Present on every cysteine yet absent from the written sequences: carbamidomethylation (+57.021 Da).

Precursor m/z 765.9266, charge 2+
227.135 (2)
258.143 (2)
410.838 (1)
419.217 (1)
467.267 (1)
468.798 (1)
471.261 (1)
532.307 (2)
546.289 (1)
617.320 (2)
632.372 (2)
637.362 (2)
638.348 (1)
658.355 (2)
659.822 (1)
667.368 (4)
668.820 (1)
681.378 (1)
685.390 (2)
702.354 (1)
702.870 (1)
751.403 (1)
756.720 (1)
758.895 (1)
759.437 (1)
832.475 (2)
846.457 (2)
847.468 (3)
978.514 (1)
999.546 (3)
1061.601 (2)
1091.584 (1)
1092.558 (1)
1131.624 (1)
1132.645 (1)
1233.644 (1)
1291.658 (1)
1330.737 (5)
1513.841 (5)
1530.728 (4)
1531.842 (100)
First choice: SIGAAAK(hib)SQVISNAK (90%)
Modifications: hydroxyisobutyrylation on K7
Formula: C65H115N19O23
Peaks accounted for:
- b3, 258.143
- y4, 419.217
- b6, 471.261
- y5, 532.307
- y12²⁺, 637.362
- b7-H2O, 667.368
- b7, 685.390
- y7, 759.437
- y8, 846.457
- b10, 999.546
- y10, 1131.624
- y13, 1330.737

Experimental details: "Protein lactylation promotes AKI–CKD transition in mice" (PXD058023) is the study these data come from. This one is from Mus musculus. Sample details: material: kidney. enzyme=trypsin. The data come from timsTOF Pro. The software merged each recognised isotope cluster into one peak at charge 1.